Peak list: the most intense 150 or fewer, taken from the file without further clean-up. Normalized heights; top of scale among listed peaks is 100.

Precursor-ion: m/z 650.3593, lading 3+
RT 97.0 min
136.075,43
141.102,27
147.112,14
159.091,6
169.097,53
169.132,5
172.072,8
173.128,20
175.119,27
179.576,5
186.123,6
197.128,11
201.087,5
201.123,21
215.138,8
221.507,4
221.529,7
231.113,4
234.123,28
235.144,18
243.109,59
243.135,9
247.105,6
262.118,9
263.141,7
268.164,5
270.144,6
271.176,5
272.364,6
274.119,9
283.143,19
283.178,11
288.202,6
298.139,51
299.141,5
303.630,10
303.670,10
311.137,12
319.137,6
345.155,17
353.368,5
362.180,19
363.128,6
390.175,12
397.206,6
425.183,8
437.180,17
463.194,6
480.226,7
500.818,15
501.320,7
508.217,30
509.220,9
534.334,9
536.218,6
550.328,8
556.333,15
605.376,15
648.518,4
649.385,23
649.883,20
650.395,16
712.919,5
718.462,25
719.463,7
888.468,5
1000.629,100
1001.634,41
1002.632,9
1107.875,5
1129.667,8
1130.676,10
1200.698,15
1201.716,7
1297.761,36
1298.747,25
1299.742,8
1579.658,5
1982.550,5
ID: AGNFYVPAEPK[+57.0215]LAFVIR (confidence 0.75)
Precursor neutral mass: 1948.056 Da
Identified fragments: 136.075 immonium Y, 175.119 y1, 243.109 b3, 268.164 int. VPA, 271.176 y2-NH3, 288.202 y2, 298.139 int. PAE, 299.141 int. PAE isotope, 319.137 int. GNF, 362.180 a4, 390.175 b4, 397.206 int. VPAE, 425.183 int. NFY, 500.818 y8++, 501.320 y8++ isotope, 534.334 y4, 536.218 b5-NH3, 556.333 y9-H2O++, 605.376 y5, 718.462 y6, 719.463 y6 isotope, 1000.629 y8, 1001.634 y8 isotope, 1002.632 y8 2nd isotope, 1129.667 y9, 1130.676 y9 isotope, 1200.698 y10, 1297.761 y11

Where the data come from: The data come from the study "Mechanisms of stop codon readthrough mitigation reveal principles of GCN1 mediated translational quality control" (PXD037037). Species listed for the study: Caenorhabditis elegans and Homo sapiens. The digesting enzyme was trypsin. Mass spectrometer: Q Exactive HF. Fragmentation method: HCD.